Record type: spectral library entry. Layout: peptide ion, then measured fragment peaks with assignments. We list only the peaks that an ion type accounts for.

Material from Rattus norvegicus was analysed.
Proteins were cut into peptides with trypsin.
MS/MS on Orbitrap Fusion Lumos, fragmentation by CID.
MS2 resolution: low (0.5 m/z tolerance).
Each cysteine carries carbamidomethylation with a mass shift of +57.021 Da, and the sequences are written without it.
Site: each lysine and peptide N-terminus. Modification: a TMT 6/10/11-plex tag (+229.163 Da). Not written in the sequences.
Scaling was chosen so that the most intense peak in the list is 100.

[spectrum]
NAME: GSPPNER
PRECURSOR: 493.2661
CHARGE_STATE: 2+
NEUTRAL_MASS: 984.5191
- 175.11 20 y1
- 287.22 9 b1
- 304.10 4 y2
- 374.21 32 b2
- 400.26 4 y3-18
- 418.17 5 y3
- 453.17 4 b3-18
- 471.16 12 b3
- 484.23 100 p-18^2
- 595.33 5 y5-17
- 612.26 21 y5
- 682.35 17 b5
- 699.36 6 y6
- 783.45 7 a6
- 811.41 34 b6
Probability: 95%

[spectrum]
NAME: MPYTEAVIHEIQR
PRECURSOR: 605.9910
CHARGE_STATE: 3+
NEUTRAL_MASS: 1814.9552
- 303.17 6 y2
- 341.65 27 y5^2
- 361.26 11 b1
- 398.25 23 y6^2 or y3-18
- 416.27 24 y3
- 461.91 39 b6^2
- 483.42 38 y8^2
- 511.48 11 b7^2
- 545.28 45 y4
- 546.28 13 y4+i
- 600.01 23 p-18^3
- 621.31 9 b3
- 636.37 24 b9^2
- 682.31 100 y5
- 683.31 26 y5+i
- 701.13 27 b10^2
- 704.33 9 b4-18
- 722.38 11 b4
- 757.66 19 b11^2
- 795.47 64 y6
- 796.42 16 y6+i
- 821.73 27 b12^2
- 851.44 33 b5
- 852.42 8 b5+i
- 894.52 15 y7
- 895.46 8 y7+i
- 922.46 39 b6
- 923.42 25 b6+i
- 965.61 9 y8
- 1021.56 40 b7
- 1022.54 11 b7+i
- 1134.67 16 b8
- 1135.61 10 b8+i
Probability: 99%

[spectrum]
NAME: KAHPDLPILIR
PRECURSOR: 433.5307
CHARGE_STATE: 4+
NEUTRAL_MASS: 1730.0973
- 288.17 3 y2
- 306.35 59 y5^2
- 336.66 93 b5^3
- 358.96 10 y9^3
- 362.89 7 y6^2
- 374.40 74 b6^3
- 398.25 100 b3^2
- 401.28 17 y3
- 402.23 4 y3+i
- 406.73 25 b7^3
- 468.83 45 y8^2
- 504.47 43 b5^2
- 514.32 12 y4
- 515.35 4 y4+i
- 561.00 78 b6^2
- 611.39 53 y5
- 612.37 18 y5+i
- 666.21 3 b8^2
- 724.49 8 y6
- 725.49 3 y6+i
Probability: 99%

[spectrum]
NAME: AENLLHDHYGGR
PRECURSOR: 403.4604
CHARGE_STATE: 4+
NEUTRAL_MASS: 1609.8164
- 136.03 9 Y immonium
- 175.14 5 y1
- 226.75 14 y4^2
- 289.18 34 y3
- 301.24 7 b1
- 319.02 16 y8^3
- 352.74 10 y6^2
- 394.60 98 y10^3
- 412.28 12 b2-18 or y7-18^2
- 421.28 100 y7^2
- 430.29 13 b2
- 452.13 12 y4
- 454.26 5 b6^2
- 477.76 76 y8^2
- 511.73 5 b7^2
- 534.35 10 y9^2
- 544.25 55 b3
- 545.23 11 b3+i
- 580.47 38 b8^2
- 589.31 11 y5
- 657.33 31 b4
- 658.44 8 b4+i
Probability: 99%

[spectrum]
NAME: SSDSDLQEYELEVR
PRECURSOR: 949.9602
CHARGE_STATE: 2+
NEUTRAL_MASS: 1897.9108
- 274.17 10 y2
- 516.25 17 y4
- 519.24 63 b3
- 606.18 8 b4
- 721.30 79 b5
- 806.57 8 a6
- 808.40 30 y6
- 834.47 17 b6
- 937.58 26 y7
- 941.04 15 p-18^2
- 962.49 20 b7
- 1065.43 12 y8
- 1091.45 43 b8
- 1178.59 100 y9
- 1179.44 7 y9+i
- 1254.59 24 b9
- 1293.55 10 y10
- 1380.69 98 y11
- 1383.62 32 b10
- 1495.59 7 y12
- 1496.65 11 b11
- 1582.65 9 y13
- 1625.82 28 b12
Probability: 99%

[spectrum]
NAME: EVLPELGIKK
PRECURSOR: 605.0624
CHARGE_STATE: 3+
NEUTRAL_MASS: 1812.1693
- 359.21 14 b1
- 376.26 64 y1
- 458.24 12 b2
- 508.73 65 y5^2
- 571.43 36 b3
- 599.00 100 p-18^3
- 621.95 79 y7^2
- 678.34 25 y8^2
- 728.15 31 y9^2
- 797.49 29 b5
Probability: 99%